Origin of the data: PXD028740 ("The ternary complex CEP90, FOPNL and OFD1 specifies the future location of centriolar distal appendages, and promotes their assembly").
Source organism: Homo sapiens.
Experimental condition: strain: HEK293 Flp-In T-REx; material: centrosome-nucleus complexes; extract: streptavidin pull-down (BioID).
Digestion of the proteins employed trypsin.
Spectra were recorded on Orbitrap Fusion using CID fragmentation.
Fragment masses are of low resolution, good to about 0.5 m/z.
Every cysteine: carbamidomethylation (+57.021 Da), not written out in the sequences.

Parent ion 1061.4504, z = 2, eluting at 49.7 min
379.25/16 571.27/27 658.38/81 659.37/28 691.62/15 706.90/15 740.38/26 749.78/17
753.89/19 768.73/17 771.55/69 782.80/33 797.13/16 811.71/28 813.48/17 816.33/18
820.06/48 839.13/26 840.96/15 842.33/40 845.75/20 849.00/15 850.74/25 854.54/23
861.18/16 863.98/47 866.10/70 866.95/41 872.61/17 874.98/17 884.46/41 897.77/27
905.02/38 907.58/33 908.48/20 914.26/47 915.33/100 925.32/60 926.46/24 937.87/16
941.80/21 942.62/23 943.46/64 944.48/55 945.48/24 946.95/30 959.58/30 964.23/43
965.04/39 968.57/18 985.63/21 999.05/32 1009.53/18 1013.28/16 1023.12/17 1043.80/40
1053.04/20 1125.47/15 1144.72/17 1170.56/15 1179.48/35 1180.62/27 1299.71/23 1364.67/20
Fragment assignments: y4 at 379.25; y11 at 1179.48; b6 at 571.27; b7 at 658.38; b9 at 842.33; b10 at 943.46; b10-H2O at 925.32; b7 M+1 at 659.37; b10-H2O M+1 at 926.46; y11 M+1 at 1180.62
Hits:
* TPEGDASPSTPEENETTTTSA (moderate)
Neutral mass: 2120.886 Da